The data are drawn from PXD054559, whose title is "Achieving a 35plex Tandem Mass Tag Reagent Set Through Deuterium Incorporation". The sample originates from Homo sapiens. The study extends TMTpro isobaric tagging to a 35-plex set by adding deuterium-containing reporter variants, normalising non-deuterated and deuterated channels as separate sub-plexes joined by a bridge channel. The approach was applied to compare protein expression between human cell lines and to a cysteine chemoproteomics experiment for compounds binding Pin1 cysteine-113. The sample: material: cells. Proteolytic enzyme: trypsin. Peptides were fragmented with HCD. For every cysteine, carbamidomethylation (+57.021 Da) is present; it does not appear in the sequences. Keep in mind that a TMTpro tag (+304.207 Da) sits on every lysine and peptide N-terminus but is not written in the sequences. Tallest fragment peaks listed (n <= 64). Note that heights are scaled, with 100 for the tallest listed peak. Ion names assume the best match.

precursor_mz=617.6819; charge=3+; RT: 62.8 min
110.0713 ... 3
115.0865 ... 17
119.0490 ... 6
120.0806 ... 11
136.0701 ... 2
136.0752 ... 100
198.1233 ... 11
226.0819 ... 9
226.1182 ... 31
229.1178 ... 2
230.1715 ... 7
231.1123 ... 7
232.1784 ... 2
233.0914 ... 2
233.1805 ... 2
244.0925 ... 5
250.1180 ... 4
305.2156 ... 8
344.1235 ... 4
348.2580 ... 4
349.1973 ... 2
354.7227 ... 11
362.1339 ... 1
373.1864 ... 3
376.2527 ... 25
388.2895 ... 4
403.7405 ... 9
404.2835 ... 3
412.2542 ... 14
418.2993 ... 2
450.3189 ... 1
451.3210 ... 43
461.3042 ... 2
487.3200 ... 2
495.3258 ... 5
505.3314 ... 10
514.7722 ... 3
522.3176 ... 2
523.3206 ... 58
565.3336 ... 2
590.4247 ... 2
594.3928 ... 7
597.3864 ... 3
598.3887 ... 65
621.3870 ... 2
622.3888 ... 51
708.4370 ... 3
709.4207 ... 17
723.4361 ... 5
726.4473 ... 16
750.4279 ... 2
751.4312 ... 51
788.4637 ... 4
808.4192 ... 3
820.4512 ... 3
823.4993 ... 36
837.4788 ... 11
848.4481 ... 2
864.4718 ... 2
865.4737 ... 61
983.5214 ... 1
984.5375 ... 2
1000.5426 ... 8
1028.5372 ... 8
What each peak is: y1 +K at 451.3210; y2 +F at 598.3887; y3 +Q at 726.4473; y4 +P at 823.4993; y4^2 at 412.2542; b1 +A at 376.2527; b2 +F at 523.3206; b3 +V at 622.3888; b4 +E at 751.4312; b5 +N at 865.4737; b6 +Y at 1028.5372; y3-18 at 708.4370; y3-17 at 709.4207; y4-17^2 at 403.7405; b5-17 at 848.4481; a1 at 348.2580; a2 at 495.3258; a3 at 594.3928; a4 at 723.4361; a5 at 837.4788; a6 at 1000.5426; internal PQ-28 at 198.1233; internal EN-18 at 226.0819; internal PQ at 226.1182; internal VE at 229.1178; internal EN at 244.0925; internal PQF at 373.1864; immonium F at 120.0806; immonium Y at 136.0752; intact tag at 305.2156
Proposed sequence: AFVENYPQFK
Match confidence: confident
Modified residues: only the fixed ones
Elemental formula: C76[13C]14H133N15[15N]4O22
Calculated mass: 1850.0224 Da
Matched intensity: 84%
Bond coverage: 9 of 9
Protein: Vacuolar protein sorting-associated protein 45 (VPS45, Q9NRW7)
Taxon: Homo sapiens
Measured neutral mass: 1850.024 Da
Order not fixed by the main ion series: none